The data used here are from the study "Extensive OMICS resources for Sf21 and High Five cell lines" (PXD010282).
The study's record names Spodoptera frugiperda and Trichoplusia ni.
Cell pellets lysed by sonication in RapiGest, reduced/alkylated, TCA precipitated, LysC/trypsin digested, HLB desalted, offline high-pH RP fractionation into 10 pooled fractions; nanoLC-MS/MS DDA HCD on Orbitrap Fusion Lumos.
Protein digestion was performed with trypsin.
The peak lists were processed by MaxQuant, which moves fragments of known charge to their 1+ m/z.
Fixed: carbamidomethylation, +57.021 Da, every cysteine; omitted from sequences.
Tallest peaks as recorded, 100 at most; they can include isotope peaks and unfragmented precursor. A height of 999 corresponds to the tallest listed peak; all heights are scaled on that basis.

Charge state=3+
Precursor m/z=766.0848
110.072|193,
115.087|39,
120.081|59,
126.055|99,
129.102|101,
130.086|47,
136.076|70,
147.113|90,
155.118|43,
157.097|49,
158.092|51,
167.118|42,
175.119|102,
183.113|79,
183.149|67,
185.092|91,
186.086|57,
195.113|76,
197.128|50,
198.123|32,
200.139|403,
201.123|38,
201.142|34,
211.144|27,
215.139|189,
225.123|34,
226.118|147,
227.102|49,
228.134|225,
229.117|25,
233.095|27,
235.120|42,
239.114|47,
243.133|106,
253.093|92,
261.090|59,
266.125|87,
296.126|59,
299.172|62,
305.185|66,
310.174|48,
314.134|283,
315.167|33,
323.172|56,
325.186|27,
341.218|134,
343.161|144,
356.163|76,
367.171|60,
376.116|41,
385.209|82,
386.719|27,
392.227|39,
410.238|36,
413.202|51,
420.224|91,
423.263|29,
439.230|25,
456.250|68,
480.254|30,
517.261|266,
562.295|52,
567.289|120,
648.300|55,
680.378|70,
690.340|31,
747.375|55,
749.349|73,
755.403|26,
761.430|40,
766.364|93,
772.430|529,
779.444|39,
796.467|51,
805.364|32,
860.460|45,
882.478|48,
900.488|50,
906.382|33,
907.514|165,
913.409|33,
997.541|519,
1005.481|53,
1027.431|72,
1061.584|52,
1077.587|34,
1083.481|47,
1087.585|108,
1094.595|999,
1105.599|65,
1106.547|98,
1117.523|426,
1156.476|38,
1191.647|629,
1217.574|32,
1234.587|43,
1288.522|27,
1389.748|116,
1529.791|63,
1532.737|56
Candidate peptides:
1. NLISLTHQPTPPPQPINSVSR, confident, 99%
Formula: C101H166N30O31
Calculated monoisotopic mass: 2295.2335 Da
Intensity explained: 56%
Order taken from the database: N1-L2, S4-H7, P9-T10, P15-I16, N17-S20
Peak annotations: 175.119 = y1, 562.295 = y5, 772.430 = y7, 386.719 = y7 2+, 900.488 = y8, 997.541 = y9, 1094.595 = y10, 1191.647 = y11, 1389.748 = y13, 228.134 = b2, 341.218 = b3, 779.444 = b7, 1105.599 = b10, 158.092 = y1-NH3, 755.403 = y7-NH3, 882.478 = y8-H2O, 410.238 = b4-H2O, 761.430 = b7-H2O, 1087.585 = b10-H2O, 200.139 = a2, 167.118 = int PP-CO, 183.113 = int IS-H2O, 183.149 = int PI-CO, 195.113 = int PP, 197.128 = int LT-H2O, 198.123 = int QP-CO, 201.123 = int IS, 211.144 = int PI, 215.139 = int LT, 226.118 = int QP, 239.114 = int TH, 266.125 = int HQ, 315.167 = int INS, 323.172 = int PPQ, 325.186 = int PIN, 367.171 = int THQ, 420.224 = int PPPQ, 439.230 = int SLTH, 480.254 = int LTHQ, 110.072 = H immonium, 201.142 = a2 M+1